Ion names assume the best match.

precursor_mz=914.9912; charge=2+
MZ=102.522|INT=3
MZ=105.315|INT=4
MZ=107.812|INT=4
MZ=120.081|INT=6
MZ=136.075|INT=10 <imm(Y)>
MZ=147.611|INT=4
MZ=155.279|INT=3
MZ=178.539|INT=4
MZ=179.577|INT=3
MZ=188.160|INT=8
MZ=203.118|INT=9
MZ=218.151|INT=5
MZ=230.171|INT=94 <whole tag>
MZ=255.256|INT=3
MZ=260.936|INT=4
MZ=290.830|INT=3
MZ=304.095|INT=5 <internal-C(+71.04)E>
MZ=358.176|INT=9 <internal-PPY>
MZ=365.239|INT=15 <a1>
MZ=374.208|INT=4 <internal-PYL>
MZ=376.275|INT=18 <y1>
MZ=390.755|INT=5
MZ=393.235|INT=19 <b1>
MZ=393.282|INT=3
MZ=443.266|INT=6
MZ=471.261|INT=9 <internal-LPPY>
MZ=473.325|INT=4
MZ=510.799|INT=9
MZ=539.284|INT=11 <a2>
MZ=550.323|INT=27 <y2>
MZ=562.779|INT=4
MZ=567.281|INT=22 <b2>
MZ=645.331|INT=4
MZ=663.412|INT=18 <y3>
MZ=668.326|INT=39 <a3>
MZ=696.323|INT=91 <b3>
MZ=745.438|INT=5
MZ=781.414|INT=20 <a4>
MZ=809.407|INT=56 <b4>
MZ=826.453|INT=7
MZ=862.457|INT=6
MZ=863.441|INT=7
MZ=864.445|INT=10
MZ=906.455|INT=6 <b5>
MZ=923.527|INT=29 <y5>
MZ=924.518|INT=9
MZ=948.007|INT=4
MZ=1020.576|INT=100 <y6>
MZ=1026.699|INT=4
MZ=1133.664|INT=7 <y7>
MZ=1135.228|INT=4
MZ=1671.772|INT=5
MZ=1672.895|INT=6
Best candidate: (+229.16)-YC(+71.04)ELPPYLC(+71.04)K(+229.16)
How sure: very high
Other possibilities: none in contention
Mods: a TMT 6/10/11-plex tag on the N-terminus, propionamide on C2, propionamide on C9 and a TMT 6/10/11-plex tag on K10 | Elemental formula: C79[13C]8H135N15[15N]2O21S2 | Precursor mass error: +0.5 ppm | Intensity explained: 79% | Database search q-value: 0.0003 | Observed mass: 1827.968 Da | Stretches of unproven order: P6-Y7

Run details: Sample origin: Mus musculus. Conditions of this sample: material: brain myelin; mixed conditions: wild type and FA2H knockout at 6, 13 and 17 months. Digest: trypsin. The peptides were measured on LTQ Orbitrap Velos. Fragment m/z values are singly charged equivalents where a charge could be assigned, and as recorded otherwise.